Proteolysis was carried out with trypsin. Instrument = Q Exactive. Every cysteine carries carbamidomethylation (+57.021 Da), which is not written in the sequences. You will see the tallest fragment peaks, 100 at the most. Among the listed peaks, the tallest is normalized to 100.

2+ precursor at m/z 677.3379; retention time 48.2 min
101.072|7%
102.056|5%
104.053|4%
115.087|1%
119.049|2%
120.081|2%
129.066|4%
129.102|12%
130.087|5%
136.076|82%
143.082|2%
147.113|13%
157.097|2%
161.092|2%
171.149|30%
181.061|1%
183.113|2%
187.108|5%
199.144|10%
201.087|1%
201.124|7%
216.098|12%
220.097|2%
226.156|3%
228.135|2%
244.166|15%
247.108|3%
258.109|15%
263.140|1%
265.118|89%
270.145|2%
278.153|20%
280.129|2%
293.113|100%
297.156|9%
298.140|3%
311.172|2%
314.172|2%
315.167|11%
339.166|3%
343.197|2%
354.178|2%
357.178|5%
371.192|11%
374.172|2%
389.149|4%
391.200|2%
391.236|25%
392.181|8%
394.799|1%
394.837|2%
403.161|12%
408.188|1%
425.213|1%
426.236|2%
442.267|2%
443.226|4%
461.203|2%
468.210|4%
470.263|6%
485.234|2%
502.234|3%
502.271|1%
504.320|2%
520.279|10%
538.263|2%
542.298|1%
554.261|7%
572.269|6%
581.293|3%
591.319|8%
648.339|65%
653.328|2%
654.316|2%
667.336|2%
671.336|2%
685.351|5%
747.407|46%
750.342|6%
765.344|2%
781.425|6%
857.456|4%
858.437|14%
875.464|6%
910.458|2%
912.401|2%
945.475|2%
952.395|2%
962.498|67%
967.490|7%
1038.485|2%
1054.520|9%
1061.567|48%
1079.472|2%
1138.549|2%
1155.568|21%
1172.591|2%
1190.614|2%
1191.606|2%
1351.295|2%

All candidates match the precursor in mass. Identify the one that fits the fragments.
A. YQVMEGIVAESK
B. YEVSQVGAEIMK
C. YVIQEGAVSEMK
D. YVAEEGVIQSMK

Answer: B
Ion types: b and y; matched: 3 for A, 13 for B, 4 for C and 4 for D.

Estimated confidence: 99%
Ions assigned: 147.113 y1 +K, 278.153 y2 +M, 391.236 y3 +I, 520.279 y4 +E, 591.319 y5 +A, 648.339 y6 +G, 747.407 y7 +V, 875.464 y8 +Q, 962.498 y9 +S, 1061.567 y10 +V, 1190.614 y11 +E, 293.113 b2 +YE, 392.181 b3 +V, 129.102 y1-H2O, 130.087 y1-NH3, 502.271 y4-H2O, 857.456 y8-H2O, 858.437 y8-NH3, 945.475 y9-NH3, 1172.591 y11-H2O, 374.172 b3-H2O, 461.203 b4-H2O, 265.118 a2, 129.066 internal GA, 157.097 internal VG, 187.108 internal VS, 201.087 internal AE, 216.098 internal SQ, 228.135 internal QV, 258.109 internal GAE, 297.156 internal VSQ-H2O, 314.172 internal AEI, 315.167 internal VSQ, 357.178 internal VGAE, 371.192 internal GAEI, 101.072 imm. Q, 102.056 imm. E, 104.053 imm. M, 136.076 imm. Y
Probably co-isolated: VVTSGENYLFPK, charge 2, m/z 677.36; its peaks: 199.144 b2, 244.166 y2, 504.320 y4, 781.425 y6, 967.490 y8, 1054.520 y9, 1155.568 y10